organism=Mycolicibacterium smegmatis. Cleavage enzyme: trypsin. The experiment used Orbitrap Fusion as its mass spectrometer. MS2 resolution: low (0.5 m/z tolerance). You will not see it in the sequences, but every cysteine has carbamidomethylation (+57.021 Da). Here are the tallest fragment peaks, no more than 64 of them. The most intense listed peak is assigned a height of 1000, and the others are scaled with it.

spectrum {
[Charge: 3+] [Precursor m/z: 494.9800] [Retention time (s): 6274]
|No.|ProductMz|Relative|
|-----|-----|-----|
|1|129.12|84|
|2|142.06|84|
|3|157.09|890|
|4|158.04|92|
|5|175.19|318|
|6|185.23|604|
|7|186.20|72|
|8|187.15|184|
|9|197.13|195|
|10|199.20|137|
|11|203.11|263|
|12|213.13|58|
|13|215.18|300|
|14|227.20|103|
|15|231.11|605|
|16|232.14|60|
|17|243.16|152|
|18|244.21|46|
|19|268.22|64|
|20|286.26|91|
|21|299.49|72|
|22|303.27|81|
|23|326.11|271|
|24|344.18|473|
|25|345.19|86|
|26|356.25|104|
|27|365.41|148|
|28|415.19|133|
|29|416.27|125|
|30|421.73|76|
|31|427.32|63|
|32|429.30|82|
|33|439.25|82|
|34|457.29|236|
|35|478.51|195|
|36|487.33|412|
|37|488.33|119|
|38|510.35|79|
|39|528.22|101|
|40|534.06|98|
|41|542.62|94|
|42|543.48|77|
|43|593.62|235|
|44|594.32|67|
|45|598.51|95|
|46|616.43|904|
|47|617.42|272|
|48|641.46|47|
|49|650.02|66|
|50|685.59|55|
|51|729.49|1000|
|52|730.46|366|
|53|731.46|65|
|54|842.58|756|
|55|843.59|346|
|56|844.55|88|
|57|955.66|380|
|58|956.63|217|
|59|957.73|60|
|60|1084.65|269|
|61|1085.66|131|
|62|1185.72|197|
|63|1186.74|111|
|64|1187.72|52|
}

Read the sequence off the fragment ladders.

The precursor ion (m/z 494.9800, charge 3+) has a neutral mass of 1481.918 Da.

In the y series, reading runs from the C-terminus and begins at water plus a proton (19.018):
y1 175.19: +156.17 = R
y2 303.27: +128.08 = K/Q
y4 487.33: +184.06 = a gap consistent with A + L/I, or P + S
y5 616.43: +129.10 = E
y6 729.49: +113.06 = L/I
y7 842.58: +113.09 = L/I
y8 955.66: +113.08 = L/I
y9 1084.65: +128.99 = E
y10 1185.72: +101.07 = T
Remaining mass between the last y ion and MH+: 297.21 = a gap consistent with C(+57.02) + H

b ions in order from the N-terminus, measured from a proton (1.007):
b2 185.23: +184.22 = a gap consistent with A + L/I, or P + S
b? 528.22: +342.99 = an unassigned stretch
b? 641.46: +113.24 = L/I

Between the cleavages of b 185.23 and y 1185.72, by the precursor mass: 112.98 = L/I

Putting the steps together: [184.22]LTELLLE[184.06](K/Q)R. This is not a full sequence. Mass does not tell L from I, so L stands for either.

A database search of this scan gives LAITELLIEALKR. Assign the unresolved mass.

LA weighs 184.121, for the gap of 184.22.
AL weighs 184.121, for the gap of 184.06.
The peptide's calculated mass is 1481.918 Da.

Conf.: 99%
Peaks accounted for:
y6: 729.49
y5: 616.43
y1-H2O or a2: 157.09
y7: 842.58
b2: 185.23
y4: 487.33
y8: 955.66
y6 isotope: 730.46
y7 isotope: 843.59
y1: 175.19
y5 isotope: 617.42
y9: 1084.65
y12+++: 457.29
y10++: 593.62
y8 isotope: 956.63
y10: 1185.72
y8++: 478.51
y6++: 365.41
y9 isotope: 1085.66
y4 isotope: 488.33
y10 isotope: 1186.74
y6-H2O++ or y9-H2O+++: 356.25
b5: 528.22
y9-H2O++ or b10++: 534.06
y2-NH3: 286.26
y2: 303.27
b5-H2O: 510.35
y7++: 421.73
y11++: 650.02
y12++: 685.59
b6: 641.46